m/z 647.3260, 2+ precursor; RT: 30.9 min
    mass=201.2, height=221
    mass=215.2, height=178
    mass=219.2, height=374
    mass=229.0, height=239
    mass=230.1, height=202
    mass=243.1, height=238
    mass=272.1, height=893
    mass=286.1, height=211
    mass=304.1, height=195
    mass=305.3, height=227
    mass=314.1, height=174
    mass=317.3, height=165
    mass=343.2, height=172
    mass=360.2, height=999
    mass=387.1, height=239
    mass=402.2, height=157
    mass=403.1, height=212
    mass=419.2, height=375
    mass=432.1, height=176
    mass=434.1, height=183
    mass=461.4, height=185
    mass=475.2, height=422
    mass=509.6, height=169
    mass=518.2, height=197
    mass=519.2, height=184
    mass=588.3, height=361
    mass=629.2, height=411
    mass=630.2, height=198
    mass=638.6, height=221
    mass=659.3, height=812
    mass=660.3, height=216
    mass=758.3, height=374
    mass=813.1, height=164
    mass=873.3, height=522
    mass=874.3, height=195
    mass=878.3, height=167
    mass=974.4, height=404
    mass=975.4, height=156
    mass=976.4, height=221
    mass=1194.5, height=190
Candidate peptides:
* VGYTDVALDGQR, 0.99
Monoisotopic mass: 1292.6361 Da
Precursor mass error: +1.1 ppm
Matched intensity: 47%
Species: Bacillus subtilis
Observed mass: 1292.637 Da
Fragment matches: 286.1 = y2-NH3+, 343.2 = y3-NH3+, 360.2 = y3+, 403.1 = b4-H2O+, 475.2 = y4+, 518.2 = b5-H2O+, 588.3 = y5+, 659.3 = y6+, 660.3 = y6+ iso1, 758.3 = y7+, 873.3 = y8+, 874.3 = y8+ iso1, 974.4 = y9+, 975.4 = y9+ iso1, 1194.5 = y11+

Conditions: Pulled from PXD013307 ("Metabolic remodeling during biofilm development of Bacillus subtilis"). The sample was obtained from Bacillus subtilis subsp. subtilis NCIB 3610 = ATCC 6051 = DSM 10. Conditions of this sample: strain: NCIB 3610; material: pellicle biofilm cells; time: 28 h. Digested with trypsin. Fragmentation | HCD. Fragment m/z values are accurate only to about 0.5.